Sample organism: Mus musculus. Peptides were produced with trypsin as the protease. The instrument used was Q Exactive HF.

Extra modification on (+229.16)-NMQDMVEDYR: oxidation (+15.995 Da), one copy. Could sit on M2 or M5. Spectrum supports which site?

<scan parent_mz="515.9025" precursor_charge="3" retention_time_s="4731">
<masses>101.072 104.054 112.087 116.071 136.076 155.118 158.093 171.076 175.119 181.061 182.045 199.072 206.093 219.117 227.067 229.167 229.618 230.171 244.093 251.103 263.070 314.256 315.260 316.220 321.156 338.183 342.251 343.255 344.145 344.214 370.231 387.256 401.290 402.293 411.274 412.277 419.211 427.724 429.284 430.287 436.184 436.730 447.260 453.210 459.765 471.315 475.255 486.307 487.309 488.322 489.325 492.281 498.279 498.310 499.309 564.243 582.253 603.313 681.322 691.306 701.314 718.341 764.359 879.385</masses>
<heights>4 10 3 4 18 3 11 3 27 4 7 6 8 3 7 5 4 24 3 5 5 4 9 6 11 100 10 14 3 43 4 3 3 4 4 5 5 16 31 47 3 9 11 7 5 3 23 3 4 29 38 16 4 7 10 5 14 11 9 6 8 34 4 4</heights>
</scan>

The fragment evidence, b2 at 475.255, b3 at 603.313 and b4 at 718.341, agrees with M5 but not with M2. The modified site is M5, giving (+229.16)-NMQDM(+15.99)VEDYR.

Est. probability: 0.99
Peak annotations: y2 338.183, b1 344.214, b4 718.341, y1 175.119, intact tag 230.171, b2 475.255, immonium Y 136.076, y4 582.253, y1-NH3 158.093, a2 447.260, b3 603.313, y2-NH3 321.156, immonium M 104.054, y5 681.322, b4-NH3 701.314, y3 453.210, a1 316.220, int. DM(+15.99) 263.070, y4-H2O 564.243, immonium Q 101.072, y7-CH4SO 879.385, y6-CH4SO 764.359, immonium R-NH3 112.087, y3-NH3 436.184, int. VED 344.145, int. QD 244.093